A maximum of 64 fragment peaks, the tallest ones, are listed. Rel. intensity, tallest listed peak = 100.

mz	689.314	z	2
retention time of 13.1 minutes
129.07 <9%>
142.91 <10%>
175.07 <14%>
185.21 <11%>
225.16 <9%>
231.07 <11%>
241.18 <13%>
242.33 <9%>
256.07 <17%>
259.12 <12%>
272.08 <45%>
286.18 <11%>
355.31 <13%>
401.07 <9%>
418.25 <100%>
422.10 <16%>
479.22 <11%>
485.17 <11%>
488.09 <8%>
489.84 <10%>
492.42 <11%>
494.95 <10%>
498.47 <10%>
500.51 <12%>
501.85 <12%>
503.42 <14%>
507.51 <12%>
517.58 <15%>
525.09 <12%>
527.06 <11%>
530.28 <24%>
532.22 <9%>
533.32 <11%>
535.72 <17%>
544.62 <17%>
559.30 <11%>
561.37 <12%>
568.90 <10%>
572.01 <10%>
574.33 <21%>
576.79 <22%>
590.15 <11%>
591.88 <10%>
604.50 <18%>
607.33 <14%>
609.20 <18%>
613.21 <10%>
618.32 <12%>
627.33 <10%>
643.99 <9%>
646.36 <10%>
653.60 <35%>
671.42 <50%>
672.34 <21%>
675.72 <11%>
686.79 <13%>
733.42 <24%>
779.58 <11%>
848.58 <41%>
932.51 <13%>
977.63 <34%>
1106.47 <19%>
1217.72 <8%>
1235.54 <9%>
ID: AAEEEDEADPK(+8)R(+10) (confidence 99%)
PTMs: a heavy SILAC label on K11 and a heavy SILAC label on R12 | Molecular formula: C42[13C]12H86N10[15N]6O25 | Calculated monoisotopic mass: 1376.6175 Da | Explained intensity: 39% | From protein: Parathymosin (PTMS, P20962) | Precursor neutral mass: 1376.613 Da | Residues whose order the peaks leave open: P10-K11
What each peak is: {"185.21": "y1 +R(+10)", "418.25": "y3 +PK(+8)", "533.32": "y4 +D", "604.50": "y5 +A", "733.42": "y6 +E", "848.58": "y7 +D", "977.63": "y8 +E", "1106.47": "y9 +E", "1235.54": "y10 +E", "618.32": "y10++", "653.60": "y11++ +A", "272.08": "b3 +AAE", "401.07": "b4 +E", "530.28": "b5 +E", "627.33": "b6-H2O"}

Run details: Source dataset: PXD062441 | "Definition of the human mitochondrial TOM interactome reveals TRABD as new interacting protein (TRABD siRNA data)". Organism: Homo sapiens. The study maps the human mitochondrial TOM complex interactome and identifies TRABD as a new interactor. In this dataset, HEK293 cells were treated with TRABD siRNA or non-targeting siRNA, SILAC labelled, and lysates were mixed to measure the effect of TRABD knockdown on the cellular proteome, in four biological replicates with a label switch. Sample details: strain: HEK293 Flp-In T-REx; material: whole cell lysate; medium: SILAC DMEM high glucose with 10% dialyzed FBS; time: 72 h after siRNA transfection; silac mix: TRABD siRNA versus non-targeting siRNA. Proteolytic enzyme: trypsin. Spectra were acquired by HCD fragmentation; the instrument was Orbitrap Ascend. Fragment m/z values are accurate only to about 0.5.